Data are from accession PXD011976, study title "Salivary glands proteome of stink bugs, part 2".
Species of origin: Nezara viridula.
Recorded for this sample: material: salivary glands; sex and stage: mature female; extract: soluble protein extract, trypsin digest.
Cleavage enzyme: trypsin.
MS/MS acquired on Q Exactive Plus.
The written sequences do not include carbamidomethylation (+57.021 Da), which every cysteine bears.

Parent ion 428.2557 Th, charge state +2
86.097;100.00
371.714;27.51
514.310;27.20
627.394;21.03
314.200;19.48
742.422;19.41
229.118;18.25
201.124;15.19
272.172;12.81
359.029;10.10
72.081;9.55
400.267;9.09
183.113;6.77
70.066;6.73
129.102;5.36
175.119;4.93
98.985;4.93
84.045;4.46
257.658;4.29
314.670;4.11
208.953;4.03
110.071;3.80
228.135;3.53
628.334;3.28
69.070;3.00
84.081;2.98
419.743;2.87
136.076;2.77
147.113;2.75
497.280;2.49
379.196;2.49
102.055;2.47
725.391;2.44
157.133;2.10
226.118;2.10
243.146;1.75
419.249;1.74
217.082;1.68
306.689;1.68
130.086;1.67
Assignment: IDINKPR, very high, 99%
Theoretical neutral mass: 854.4974 Da; Error: -0.6 ppm; Explained intensity: 79%; Cleavages seen: 6 of 6; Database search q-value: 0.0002; Source protein: Sidoreflexin (NEZAVI_LOCUS6327, A0A9P0MDY7); Protein positions: 7-13; Species: Nezara viridula; Measured neutral mass: 854.497 Da; Order taken from the database: none
Annotation:
175.119 → y1
272.172 → y2
400.267 → y3
514.310 → y4
257.658 → y4++
627.394 → y5
314.200 → y5++
742.422 → y6
371.714 → y6++
229.118 → b2
497.280 → y4-NH3
725.391 → y6-NH3
201.124 → a2
419.249 → parent-H2O++
419.743 → parent-NH3++
228.135 → IN internal
243.146 → NK internal
70.066 → imm. P
84.081 → imm. K-NH3
86.097 → imm. L/I